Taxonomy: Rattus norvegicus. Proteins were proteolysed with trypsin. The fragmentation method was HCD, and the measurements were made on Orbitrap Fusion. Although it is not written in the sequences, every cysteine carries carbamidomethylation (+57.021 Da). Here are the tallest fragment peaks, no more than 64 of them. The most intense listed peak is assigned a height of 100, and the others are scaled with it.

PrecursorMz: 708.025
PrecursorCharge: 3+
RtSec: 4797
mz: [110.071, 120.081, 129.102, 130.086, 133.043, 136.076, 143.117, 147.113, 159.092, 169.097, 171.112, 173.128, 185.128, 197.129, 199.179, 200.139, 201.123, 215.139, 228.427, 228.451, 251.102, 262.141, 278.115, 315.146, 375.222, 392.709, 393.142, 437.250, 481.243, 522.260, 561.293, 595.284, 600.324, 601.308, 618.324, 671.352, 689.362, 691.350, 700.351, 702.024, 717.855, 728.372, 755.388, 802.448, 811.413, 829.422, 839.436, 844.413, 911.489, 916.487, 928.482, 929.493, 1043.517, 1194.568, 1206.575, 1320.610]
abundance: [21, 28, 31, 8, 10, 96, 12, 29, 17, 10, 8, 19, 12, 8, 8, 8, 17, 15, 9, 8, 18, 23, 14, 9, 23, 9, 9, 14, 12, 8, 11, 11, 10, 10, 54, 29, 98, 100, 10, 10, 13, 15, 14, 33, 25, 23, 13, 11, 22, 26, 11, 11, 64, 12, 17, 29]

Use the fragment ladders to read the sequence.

The precursor, m/z 708.025 with charge state 3+, has neutral mass 2121.053 Da.

y-ion ladder, read starting at the C-terminus, from H2O plus a proton (19.018):
y1 147.113: +128.095 = K
y2 262.141: +115.028 = D
y3 375.222: +113.081 = L/I
y4 561.293: +186.071 = W
y5 618.324: +57.031 = G
y6 689.362: +71.038 = A
y7 802.448: +113.086 = L/I
y8 916.487: +114.039 = N
y10 1194.568: +278.081 = a gap, perhaps D + Y, or M + M(+15.99)
Final y -> MH+: 927.49 = a gap that this step does not resolve

With a proton (1.007) as the starting point, the b ladder from the N-terminus reads:
b2 201.123: +200.116 = a gap, perhaps L/I + S, or T + V
b4 437.250: +236.127 = a gap, perhaps H + V
b6 671.352: +234.102 = a gap, perhaps A + Y, or F + S, or H + P
b7 728.372: +57.020 = G
b8 829.422: +101.050 = T
b9 928.482: +99.060 = V
b10 1043.517: +115.035 = D
b11 1206.575: +163.058 = Y
b12 1320.610: +114.035 = N

These singly charged ions give only part of the sequence: <200.116><236.127><234.102>GTVDYNLAGWLDK. Leu and Ile weigh the same, so both are written L.

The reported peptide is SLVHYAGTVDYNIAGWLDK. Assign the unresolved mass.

SL accounts for the 200.116 gap (calc. 200.116).
VH accounts for the 236.127 gap (calc. 236.127).
YA accounts for the 234.102 gap (calc. 234.100).
Its calculated mass is 2121.053 Da, and the precursor gives 2121.053.

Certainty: secure, 99%
Labelled peaks: {"147.113": "y(1) +K", "262.141": "y(2) +D", "375.222": "y(3) +L", "561.293": "y(4) +W", "618.324": "y(5) +G", "689.362": "y(6) +A", "802.448": "y(7) +I", "916.487": "y(8) +N", "1194.568": "y(10) +DY", "201.123": "b(2) +SL", "437.250": "b(4) +VH", "671.352": "b(6) +YA", "728.372": "b(7) +G", "829.422": "b(8) +T", "928.482": "b(9) +V", "1043.517": "b(10) +D", "522.260": "b(10)++", "1206.575": "b(11) +Y", "1320.610": "b(12) +N", "129.102": "y(1)-H2O", "130.086": "y(1)-NH3", "717.855": "y(13)-NH3++", "811.413": "b(8)-H2O", "173.128": "a(2)", "702.024": "prec-H2O+++", "185.128": "int. IA", "278.115": "int. YN", "315.146": "int. AGW", "393.142": "int. DYN", "110.071": "H immonium", "136.076": "Y immonium", "159.092": "W immonium", "929.493": "b(9) isotope"}